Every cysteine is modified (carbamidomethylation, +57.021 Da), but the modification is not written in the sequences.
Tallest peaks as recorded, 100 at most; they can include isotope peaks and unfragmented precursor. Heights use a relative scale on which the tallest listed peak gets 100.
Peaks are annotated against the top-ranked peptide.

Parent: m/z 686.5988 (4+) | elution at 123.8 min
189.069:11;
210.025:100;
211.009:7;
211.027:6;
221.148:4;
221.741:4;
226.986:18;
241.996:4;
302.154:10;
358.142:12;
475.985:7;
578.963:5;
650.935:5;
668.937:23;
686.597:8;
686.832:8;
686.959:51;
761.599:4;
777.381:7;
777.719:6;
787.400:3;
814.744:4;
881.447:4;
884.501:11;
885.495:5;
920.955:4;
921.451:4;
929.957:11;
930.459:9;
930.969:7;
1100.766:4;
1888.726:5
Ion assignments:
884.501	y8
881.447	y16^2
929.957	y17^2
814.744	y22^3
189.069	b2
302.154	b3
920.955	y17-H2O^2
686.597	precursor^4
358.142	internal PME
921.451	y17-H2O^2 13C
930.459	y17^2 13C
Putative IDs:
- GMLLPMEIPHEDKSGHSPGPFPTLR: 60%
Neutral mass: 2742.366 Da

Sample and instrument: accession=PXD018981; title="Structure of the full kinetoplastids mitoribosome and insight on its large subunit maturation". Species listed for the study: Leishmania tarentolae and Trypanosoma cruzi cruzi. The proteins underwent trypsin digestion. The instrument used was Q Exactive.